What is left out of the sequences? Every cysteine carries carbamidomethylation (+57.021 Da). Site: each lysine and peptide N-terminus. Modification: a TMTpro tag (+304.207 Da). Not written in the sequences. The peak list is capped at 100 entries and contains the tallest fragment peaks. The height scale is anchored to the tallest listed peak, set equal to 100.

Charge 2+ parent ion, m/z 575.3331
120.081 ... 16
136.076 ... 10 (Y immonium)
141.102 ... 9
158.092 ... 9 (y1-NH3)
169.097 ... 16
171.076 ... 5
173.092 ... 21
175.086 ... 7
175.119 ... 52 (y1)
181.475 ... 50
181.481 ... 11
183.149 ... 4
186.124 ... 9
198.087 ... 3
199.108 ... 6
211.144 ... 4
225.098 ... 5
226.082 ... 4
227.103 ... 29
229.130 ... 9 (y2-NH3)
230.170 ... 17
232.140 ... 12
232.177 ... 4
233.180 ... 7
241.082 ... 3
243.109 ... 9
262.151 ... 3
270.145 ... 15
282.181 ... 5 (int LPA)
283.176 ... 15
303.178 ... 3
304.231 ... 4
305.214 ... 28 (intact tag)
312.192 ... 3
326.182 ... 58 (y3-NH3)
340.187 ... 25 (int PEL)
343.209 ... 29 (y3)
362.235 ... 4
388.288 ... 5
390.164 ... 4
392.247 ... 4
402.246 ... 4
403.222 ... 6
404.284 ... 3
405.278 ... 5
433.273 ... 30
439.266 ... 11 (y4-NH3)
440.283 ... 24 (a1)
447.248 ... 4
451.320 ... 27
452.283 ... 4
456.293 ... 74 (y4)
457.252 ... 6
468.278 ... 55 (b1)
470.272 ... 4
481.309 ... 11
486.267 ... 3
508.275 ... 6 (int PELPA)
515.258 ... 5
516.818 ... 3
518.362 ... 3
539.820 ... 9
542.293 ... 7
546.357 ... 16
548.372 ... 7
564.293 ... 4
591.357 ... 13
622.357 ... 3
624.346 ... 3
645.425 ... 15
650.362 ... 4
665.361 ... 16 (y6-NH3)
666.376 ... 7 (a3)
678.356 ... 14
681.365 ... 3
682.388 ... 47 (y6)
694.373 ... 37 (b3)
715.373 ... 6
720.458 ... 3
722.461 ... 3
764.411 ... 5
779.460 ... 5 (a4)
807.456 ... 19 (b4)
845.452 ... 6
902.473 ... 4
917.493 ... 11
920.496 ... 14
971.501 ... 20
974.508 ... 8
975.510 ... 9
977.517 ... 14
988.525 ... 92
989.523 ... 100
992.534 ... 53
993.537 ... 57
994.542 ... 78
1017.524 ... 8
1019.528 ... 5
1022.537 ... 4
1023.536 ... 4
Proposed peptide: YPELPAR
Confidence: 0.65
Precursor neutral mass: 1148.652 Da

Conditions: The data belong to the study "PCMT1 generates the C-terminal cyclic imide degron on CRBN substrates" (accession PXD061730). Organisms in this study: Homo sapiens and Mus musculus. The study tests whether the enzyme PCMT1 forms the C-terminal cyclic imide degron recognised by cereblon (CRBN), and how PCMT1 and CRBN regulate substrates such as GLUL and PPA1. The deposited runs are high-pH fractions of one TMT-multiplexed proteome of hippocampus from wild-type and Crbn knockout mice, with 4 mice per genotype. Experimental condition: run type: fraction series; material: hippocampus; tmt channels: wild type and Crbn knockout mice (4 each); fraction: 4. Digest: trypsin. Instrument used: Orbitrap Eclipse. Fragmentation used: HCD.